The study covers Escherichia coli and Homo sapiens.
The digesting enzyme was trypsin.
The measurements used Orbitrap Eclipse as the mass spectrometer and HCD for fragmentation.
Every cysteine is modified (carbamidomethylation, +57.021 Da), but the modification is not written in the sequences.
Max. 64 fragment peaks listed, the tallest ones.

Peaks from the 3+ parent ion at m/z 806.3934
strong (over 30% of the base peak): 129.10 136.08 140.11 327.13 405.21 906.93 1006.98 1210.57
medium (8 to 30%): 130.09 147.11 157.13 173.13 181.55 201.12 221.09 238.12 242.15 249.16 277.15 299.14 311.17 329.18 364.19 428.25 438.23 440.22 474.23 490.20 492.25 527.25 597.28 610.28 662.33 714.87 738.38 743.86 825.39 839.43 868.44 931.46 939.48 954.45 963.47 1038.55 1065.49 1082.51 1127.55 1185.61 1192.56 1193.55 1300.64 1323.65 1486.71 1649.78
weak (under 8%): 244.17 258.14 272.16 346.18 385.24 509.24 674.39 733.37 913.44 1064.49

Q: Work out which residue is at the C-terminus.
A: Lysine, i.e. K.

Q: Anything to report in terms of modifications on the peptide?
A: Yes. The peptide carries the following: propionylation on K3.

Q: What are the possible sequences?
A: YGK(prop)SLYYYIQQDTKGDYQK (confidence 0.90)

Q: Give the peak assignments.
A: y1-18 129.10; y1-17 130.09; Y immonium 136.08; y1 147.11; int SL-28 173.13; int SL 201.12; b2 221.09; int GK(prop) 242.15; int K(prop)S-28 244.17; int LY-28 249.16; y2-17 258.14; int K(prop)S 272.16; int LY 277.15; int YY-28 299.14; int GK(prop)S-18 311.17; int YY 327.13; int GK(prop)S 329.18; int SLY-18 346.18; int SLY 364.19; int K(prop)SL 385.24; b3 405.21; y3 438.23; int LYY 440.22; b4-18 474.23; int YYY 490.20; b4 492.25; int SLYY 527.25; y10-17^2 597.28; y5 610.28; y11^2 662.33; y6 738.38; y12^2 743.86; y13^2 825.39; y7 839.43; y14^2 906.93; b7-18 913.44; b7 931.46; y8 954.45; y15^2 963.47; y16^2 1006.98; y9-17 1065.49; y9 1082.51; y18^2 1127.55; y10-18 1192.56; y10-17 1193.55; y10 1210.57; y11 1323.65; y12 1486.71; y13 1649.78

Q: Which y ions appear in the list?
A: y1, y3, y5, y6, y7, y8, y9, y10, y11, y12, y13, y14, y15, y16 and y18.

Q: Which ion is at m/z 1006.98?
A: m/z 1006.98 corresponds to y16^2, i.e. the last 16 residues (SLYYYIQQDTKGDYQK), charge 2+.

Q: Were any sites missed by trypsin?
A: 1 altogether: after K14.

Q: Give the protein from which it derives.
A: Annexin A2 (ANXA2, P07355, Homo sapiens), residues 311 to 329 (other genes whose proteins hold it: 1).